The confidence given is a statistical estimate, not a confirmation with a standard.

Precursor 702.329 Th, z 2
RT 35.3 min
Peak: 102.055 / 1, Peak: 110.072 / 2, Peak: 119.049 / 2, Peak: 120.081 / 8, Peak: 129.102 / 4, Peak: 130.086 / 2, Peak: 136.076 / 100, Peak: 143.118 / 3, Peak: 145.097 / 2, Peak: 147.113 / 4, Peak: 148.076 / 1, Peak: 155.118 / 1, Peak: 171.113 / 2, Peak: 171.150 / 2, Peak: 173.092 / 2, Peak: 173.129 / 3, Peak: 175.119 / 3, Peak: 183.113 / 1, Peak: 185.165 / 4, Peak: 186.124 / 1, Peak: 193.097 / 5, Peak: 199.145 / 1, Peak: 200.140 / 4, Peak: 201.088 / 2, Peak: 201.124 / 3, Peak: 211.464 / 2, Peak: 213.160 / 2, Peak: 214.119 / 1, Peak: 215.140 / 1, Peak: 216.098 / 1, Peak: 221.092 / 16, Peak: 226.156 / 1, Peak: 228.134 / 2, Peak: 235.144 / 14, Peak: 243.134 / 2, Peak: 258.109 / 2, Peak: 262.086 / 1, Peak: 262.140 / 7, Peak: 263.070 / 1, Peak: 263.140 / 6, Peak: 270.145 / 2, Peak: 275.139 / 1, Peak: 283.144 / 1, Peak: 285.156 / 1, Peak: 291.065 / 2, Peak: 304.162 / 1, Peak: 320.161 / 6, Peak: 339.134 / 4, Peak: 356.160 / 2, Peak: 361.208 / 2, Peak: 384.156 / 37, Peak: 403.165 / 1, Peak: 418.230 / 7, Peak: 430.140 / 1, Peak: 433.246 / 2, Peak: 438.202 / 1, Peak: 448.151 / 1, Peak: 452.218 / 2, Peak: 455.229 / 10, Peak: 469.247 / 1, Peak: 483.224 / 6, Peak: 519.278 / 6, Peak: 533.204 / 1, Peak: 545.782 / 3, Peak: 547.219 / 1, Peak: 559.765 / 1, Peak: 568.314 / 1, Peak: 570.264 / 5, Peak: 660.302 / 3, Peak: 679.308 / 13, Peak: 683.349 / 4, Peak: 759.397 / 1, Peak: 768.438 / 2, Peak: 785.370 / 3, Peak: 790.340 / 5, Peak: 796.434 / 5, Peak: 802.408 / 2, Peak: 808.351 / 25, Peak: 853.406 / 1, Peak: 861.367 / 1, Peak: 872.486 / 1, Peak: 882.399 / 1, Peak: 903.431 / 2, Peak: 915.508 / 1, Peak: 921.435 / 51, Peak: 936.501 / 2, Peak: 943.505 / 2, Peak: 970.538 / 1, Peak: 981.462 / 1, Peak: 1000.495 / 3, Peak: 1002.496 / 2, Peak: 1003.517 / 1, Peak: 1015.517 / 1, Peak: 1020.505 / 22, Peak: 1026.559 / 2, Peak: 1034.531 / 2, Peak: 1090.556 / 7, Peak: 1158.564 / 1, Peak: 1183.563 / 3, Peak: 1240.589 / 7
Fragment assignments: 147.113 y1, 262.140 y2, 361.208 y3, 418.230 y4, 519.278 y5, 679.308 y6, 808.351 y7, 921.435 y8, 1020.505 y9, 1183.563 y10, 1240.589 y11, 221.092 b2, 384.156 b3, 483.224 b4, 129.102 y1-H2O, 130.086 y1-NH3, 790.340 y7-H2O, 903.431 y8-H2O, 452.218 y8-H2O++, 1002.496 y9-H2O, 193.097 a2, 356.160 a3, 455.229 a4, 185.165 VI-CO internal, 213.160 VI internal, 215.140 IE-CO internal, 235.144 YV-CO internal, 243.134 IE internal, 262.086 C(+57.02)T internal, 263.140 YV internal, 320.161 GYV internal, 403.165 IEC(+57.02) internal, 433.246 GYVI internal, 448.151 EC(+57.02)TG internal, 102.055 immonium E, 136.076 immonium Y
Possible peptides:
#1 YGYVIEC(+57.02)TGVDK (99%)
Calculated mass: 1402.6439 Da
Matched intensity: 74%
Backbone bonds with an ion: 11 of 11
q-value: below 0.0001
From protein: Glutamine--tRNA ligase (glnS, Q0K808)
Position in protein: 446-457
Organism: Cupriavidus necator
Residues whose order the peaks leave open: none

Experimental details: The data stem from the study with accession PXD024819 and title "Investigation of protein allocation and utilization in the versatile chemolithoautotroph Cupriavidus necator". The sample comes from Cupriavidus necator H16. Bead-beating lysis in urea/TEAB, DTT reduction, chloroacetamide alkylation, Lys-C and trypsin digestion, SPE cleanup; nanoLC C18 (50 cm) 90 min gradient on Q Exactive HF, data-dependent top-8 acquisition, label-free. Recorded for this sample: strain: H16 (DSM 428); genome: GCA_000009285.2; material: whole cells; setting: chemostat steady state; medium: minimal medium, ammonium limitation (fructose carbon source); dilution rate: 0.25 per hour. For digestion, trypsin was used. Instrument: Q Exactive HF, HCD.